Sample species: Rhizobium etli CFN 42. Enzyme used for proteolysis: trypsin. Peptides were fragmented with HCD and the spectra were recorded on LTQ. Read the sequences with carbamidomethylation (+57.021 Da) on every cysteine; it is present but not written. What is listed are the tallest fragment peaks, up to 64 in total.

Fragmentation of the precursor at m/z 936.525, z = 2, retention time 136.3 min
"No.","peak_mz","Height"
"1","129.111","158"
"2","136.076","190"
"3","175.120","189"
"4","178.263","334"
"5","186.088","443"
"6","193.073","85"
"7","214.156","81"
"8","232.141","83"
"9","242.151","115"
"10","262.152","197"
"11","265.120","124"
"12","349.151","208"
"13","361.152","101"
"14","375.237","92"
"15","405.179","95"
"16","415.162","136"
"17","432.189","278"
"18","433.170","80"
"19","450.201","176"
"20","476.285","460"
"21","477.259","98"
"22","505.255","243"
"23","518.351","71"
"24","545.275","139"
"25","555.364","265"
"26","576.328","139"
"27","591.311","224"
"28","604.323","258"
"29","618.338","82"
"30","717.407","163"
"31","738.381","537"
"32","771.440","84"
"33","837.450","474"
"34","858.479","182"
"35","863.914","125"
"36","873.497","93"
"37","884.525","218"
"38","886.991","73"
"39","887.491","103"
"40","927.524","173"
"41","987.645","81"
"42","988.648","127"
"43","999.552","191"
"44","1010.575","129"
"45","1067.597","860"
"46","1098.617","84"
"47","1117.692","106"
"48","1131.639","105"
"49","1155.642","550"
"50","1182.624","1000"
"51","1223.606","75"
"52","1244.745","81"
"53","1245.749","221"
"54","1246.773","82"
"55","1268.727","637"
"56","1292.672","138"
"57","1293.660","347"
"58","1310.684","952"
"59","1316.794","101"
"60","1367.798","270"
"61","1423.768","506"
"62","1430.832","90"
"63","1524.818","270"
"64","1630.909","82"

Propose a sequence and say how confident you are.
VGPGGHVLGVDISEPLIGR
Conf.: almost certain

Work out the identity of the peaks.
y1 at 175.120, y2 at 232.141, y5 at 555.364, y7 at 771.440, y8 at 884.525, y9 at 999.552, y10 at 1098.617, y11 at 1155.642, y12 at 1268.727, y13 at 1367.798, y17^2+ at 858.479, y18^2+ at 886.991, b6 at 505.255, b7 at 604.323, b8 at 717.407, b10 at 873.497, a6 at 477.259, a7 at 576.328, precursor-H2O^2+ at 927.524, y18^2+ M+1 at 887.491

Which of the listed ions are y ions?
y1, y2, y5, y7, y8, y9, y10, y11, y12, y13, y17 and y18.

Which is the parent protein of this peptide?
Probable methyltransferase protein (RHE_PC00054, Q2K197), residues 68 to 86.

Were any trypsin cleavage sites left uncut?
Count: 0.